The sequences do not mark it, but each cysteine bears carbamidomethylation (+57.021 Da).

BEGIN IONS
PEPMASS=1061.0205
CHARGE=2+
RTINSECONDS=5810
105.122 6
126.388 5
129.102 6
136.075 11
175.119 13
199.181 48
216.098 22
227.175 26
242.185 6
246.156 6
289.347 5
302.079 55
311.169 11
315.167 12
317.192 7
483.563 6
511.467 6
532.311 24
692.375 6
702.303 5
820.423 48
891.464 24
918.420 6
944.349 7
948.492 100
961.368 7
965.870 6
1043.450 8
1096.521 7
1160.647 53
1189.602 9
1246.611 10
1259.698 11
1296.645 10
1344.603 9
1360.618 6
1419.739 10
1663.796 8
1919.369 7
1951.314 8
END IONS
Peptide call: NTLEDECVVLGAGAFEVAAR, 50%; alternatively NTIEDECVVLGAGAFEVAAR, 50%
The I/L forms fit the peaks equally well.
Precursor neutral mass: 2120.026 Da
Peak assignments (first sequence):
948.492  y10
1160.647  y12
820.423  y8
891.464  y9
216.098  b2
175.119  y1
1259.698  y13
311.169  b3-H2O
1419.739  y14
1663.796  y16
1043.450  b9-NH3
944.349  b8-NH3
317.192  y3
246.156  y2
692.375  y6
702.303  b6

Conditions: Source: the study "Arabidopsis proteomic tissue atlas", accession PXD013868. The sample comes from Arabidopsis thaliana. Sample conditions: strain: Columbia-0; genotype: wild type. The protease used was trypsin. Peptides were fragmented with HCD and the spectra were recorded on Q Exactive HF.